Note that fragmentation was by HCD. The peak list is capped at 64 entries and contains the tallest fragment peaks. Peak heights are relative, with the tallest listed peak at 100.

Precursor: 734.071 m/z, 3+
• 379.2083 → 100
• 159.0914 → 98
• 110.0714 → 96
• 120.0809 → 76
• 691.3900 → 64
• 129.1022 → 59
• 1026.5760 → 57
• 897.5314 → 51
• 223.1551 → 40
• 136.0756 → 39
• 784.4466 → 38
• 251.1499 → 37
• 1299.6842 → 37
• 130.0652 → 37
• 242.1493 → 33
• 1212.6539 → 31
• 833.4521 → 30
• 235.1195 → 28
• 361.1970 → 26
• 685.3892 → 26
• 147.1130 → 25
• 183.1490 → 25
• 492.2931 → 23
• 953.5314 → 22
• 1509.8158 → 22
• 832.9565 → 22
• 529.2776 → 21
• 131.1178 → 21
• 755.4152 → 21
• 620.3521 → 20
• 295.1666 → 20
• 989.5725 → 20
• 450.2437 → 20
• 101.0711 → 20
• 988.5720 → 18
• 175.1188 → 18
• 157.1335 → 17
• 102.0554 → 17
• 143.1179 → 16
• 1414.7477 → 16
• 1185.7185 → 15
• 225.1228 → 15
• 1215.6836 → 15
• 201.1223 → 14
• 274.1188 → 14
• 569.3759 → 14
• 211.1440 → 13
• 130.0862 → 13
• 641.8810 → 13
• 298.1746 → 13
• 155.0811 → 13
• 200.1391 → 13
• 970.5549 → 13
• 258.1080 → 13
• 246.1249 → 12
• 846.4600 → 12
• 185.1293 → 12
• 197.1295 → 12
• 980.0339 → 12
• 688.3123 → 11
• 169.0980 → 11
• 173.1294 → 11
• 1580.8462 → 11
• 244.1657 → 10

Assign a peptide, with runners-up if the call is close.
LQHIQAPLSWELVRPHIY, 0.99

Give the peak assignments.
379.2083  b3
159.0914  immonium W
110.0714  immonium H
691.3900  b6
1026.5760  y8
897.5314  y7
223.1551  internal-HI-CO
136.0756  immonium Y
784.4466  y6
251.1499  internal-HI
1299.6842  y10
242.1493  b2
1212.6539  y9
235.1195  internal-PH
361.1970  b3-H2O
183.1490  internal-PL-CO
492.2931  b4
953.5314  b16++
1509.8158  y12
529.2776  y4
755.4152  y12++
620.3521  b5
295.1666  y2
450.2437  internal-HIQA
101.0711  immonium Q
102.0554  immonium E
225.1228  b2-NH3
201.1223  internal-LS
274.1188  internal-SW
211.1440  internal-PL
298.1746  internal-PLS
970.5549  b9-H2O
246.1249  internal-SW-CO
980.0339  y16++
169.0980  internal-AP
173.1294  internal-LS-CO
1580.8462  y13